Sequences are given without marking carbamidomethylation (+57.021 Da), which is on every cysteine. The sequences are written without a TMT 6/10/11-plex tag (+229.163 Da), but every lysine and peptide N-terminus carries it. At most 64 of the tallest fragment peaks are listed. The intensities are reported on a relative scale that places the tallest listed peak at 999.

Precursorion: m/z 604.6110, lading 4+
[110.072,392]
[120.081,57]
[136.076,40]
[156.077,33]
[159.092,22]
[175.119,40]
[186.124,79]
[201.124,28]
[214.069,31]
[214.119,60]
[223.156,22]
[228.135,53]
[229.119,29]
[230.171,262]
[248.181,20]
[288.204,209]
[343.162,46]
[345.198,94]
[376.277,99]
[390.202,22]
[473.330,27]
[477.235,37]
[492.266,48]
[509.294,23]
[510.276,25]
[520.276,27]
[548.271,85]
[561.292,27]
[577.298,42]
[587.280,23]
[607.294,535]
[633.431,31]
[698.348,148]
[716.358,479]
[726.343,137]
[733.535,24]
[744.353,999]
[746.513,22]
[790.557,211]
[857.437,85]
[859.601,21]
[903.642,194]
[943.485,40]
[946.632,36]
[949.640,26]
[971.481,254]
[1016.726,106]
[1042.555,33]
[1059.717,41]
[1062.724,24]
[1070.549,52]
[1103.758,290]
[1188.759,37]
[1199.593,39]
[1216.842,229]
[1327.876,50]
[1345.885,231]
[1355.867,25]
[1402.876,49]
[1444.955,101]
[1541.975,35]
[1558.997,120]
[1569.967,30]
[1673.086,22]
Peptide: DFN[Deamidated]HINVELSLLGKK
Reliability: confident, 99%
Modified residues: deamidation on N3
Monoisotopic mass: 2414.4142 Da
Precursor error: +0.3 ppm
Intensity explained: 82%
Bonds covered: 14 of 14
Marked peaks:
ion	m/z
imm(H)	110.07
imm(F)	120.08
int. NV-CO	186.12
int. LS	201.12
int. NV	214.12
int. IN	228.14
int. VE	229.12
tag ion	230.17
int. NVE	343.16
b1	345.20
y1	376.28
b6-H2O++	477.24
b2	492.27
b3	607.29
a4	716.36
b4-H2O	726.34
y2	733.54
b4	744.35
y3	790.56
b5	857.44
y4	903.64
a6	943.49
b6	971.48
y5	1016.73
a7	1042.56
b7	1070.55
y6	1103.76
b8	1199.59
y7	1216.84
y8-H2O	1327.88
y8	1345.89
y9	1444.96
y10-NH3	1541.98
y10	1559.00

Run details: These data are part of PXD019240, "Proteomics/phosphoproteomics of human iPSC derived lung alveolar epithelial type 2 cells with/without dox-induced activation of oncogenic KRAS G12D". Sample origin: Homo sapiens. Recorded for this sample: strain: iPSC line with NKX2-1 GFP and SFTPC tdTomato reporters; material: iPSC-derived alveolar epithelial type 2 cells; genotype: doxycycline-inducible KRAS G12D in AAVS1; extract: whole proteome; tmt mix: doxycycline vs vehicle. The proteins were cleaved with trypsin. Instrument of acquisition: Q Exactive HF-X. Peaks come from MaxQuant's processed lists, in which most multiply charged fragments are given as 1+.